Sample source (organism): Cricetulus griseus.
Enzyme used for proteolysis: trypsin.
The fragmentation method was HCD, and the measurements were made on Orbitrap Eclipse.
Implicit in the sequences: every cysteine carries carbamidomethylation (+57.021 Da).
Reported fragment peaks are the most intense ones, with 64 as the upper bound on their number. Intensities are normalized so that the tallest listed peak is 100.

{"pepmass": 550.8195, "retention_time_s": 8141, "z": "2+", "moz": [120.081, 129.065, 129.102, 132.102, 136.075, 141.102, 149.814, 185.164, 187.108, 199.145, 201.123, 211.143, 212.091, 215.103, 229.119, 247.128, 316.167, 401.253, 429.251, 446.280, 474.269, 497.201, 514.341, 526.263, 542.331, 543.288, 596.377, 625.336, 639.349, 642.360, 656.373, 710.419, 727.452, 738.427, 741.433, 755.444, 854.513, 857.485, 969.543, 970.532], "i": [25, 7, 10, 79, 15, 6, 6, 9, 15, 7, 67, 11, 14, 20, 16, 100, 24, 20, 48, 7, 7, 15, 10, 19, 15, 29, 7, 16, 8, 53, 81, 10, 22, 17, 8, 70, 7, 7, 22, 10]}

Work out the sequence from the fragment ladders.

At charge 2+, a precursor m/z of 550.8195 gives a neutral mass of 1099.624 Da.

Beginning at a proton (1.007), read the b ions from the N-terminus:
b2 211.143: +210.136 = a mass that would fit L/I + P
b4 429.251: +218.108 = a mass that would fit A + F
b5 542.331: +113.080 = L/I
b6 656.373: +114.042 = N
b7 755.444: +99.071 = V
b8 854.513: +99.069 = V
b9 969.543: +115.030 = D
Last b ion to MH+ minus water: 113.08 = L/I

Result: [210.136 Da][218.108 Da]LNVVDL, incomplete where a mass is shown. L is written for L/I.

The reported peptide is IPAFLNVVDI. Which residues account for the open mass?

- IP: calculated 210.137, observed 210.136
- AF: calculated 218.106, observed 218.108
Peptide mass: 1099.628 Da (calculated).

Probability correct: 99%
Interpreted peaks:
- 120.081: imm(F)
- 132.102: y1
- 187.108: VD-CO internal
- 199.145: VV internal
- 211.143: b2
- 215.103: VD internal
- 229.119: y2-H2O
- 247.128: y2
- 316.167: PAF internal
- 401.253: a4
- 429.251: b4
- 474.269: FLNV internal
- 514.341: a5
- 542.331: b5
- 543.288: PAFLN internal
- 639.349: b6-NH3
- 642.360: PAFLNV internal
- 656.373: b6
- 727.452: a7
- 755.444: b7
- 854.513: b8
- 969.543: b9
- 970.532: y9-NH3